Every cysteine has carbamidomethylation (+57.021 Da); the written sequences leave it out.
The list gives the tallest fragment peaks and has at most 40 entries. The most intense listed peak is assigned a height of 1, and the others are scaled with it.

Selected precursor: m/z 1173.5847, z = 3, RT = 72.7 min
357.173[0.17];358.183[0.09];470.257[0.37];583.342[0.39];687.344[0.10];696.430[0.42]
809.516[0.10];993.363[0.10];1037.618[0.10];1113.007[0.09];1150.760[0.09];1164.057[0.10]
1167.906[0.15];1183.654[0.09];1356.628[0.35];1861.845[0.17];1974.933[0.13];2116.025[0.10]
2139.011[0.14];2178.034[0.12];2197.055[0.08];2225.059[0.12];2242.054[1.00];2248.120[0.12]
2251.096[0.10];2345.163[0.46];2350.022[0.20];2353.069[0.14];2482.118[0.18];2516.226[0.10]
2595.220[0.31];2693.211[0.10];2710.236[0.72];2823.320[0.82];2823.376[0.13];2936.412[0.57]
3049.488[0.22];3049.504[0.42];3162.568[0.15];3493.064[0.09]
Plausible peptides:
  DQILLLIDIEQSYINTNHEDFIGFANAQQR (90%)
Modified residues: none
Precursor mass error: -4.4 ppm
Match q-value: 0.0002
From protein: Dynamin-2 (DNM2, P50570)
Location: 473-502
Organism: Homo sapiens
Precursor neutral mass: 3517.732 Da
Fragment matches: 687.344 (y6), 1861.845 (y16), 1974.933 (y17), 2225.059 (y19), 1113.007 (y19^2+), 2353.069 (y20), 2482.118 (y21), 2595.220 (y22), 2710.236 (y23), 2823.320 (y24), 2936.412 (y25), 3049.504 (y26), 3162.568 (y27), 357.173 (b3), 470.257 (b4), 583.342 (b5), 696.430 (b6), 809.516 (b7), 1037.618 (b9), 2693.211 (y23-NH3), 1167.906 (parent-NH3^3+)

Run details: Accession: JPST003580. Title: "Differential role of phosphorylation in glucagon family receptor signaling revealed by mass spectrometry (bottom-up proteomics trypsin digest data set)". Species: Homo sapiens. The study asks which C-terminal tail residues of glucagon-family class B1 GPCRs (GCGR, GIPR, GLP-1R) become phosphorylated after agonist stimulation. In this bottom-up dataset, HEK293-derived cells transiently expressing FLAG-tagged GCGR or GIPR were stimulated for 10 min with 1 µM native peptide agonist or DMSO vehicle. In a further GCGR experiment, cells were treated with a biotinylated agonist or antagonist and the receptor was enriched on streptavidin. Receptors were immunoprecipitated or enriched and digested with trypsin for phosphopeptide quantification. Conditions of this sample: strain: FreeStyle 293-F; material: cells; treatment: vehicle (DMSO); time: 10 min. Protease used: trypsin.